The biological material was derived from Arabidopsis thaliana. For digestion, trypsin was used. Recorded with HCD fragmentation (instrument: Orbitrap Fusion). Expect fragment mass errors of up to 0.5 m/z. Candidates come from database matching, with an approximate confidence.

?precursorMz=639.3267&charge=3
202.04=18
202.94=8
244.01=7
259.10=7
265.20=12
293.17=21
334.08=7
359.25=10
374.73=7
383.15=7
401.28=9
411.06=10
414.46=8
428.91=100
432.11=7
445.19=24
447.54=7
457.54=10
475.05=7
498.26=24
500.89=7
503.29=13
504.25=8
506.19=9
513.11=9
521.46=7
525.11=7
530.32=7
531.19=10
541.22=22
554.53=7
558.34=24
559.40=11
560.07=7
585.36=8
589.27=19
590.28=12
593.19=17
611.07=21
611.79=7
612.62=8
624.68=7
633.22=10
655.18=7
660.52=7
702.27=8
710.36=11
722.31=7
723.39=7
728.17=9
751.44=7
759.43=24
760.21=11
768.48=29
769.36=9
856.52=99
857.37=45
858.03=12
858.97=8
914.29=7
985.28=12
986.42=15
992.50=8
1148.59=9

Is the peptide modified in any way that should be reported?
The answer is no.

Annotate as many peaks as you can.
359.25	y3 +IVK
589.27	y5 +DD
702.27	y6 +L
759.43	y7 +G
856.52	y8 +P
428.91	y8^2
1148.59	y10 +YE
858.03	y15^2
202.04	b2 +NS
445.19	b4 +DQ
558.34	b5 +L
655.18	b6 +P
768.48	b7 +I
531.19	b9^2 +YE
541.22	b5-17
751.44	b7-17
559.40	b5 M+1
769.36	b7 M+1
857.37	y8 M+1

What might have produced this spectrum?
NSDQLPIYEPGLDDIVK (0.99)

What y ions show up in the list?
y3, y5, y6, y7, y8, y10 and y15.

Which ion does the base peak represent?
That's y8^2 at m/z 428.91, in other words the last 8 residues (PGLDDIVK), charge 2+.

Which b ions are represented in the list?
b2, b4, b5, b6, b7 and b9.

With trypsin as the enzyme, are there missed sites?
No missed sites.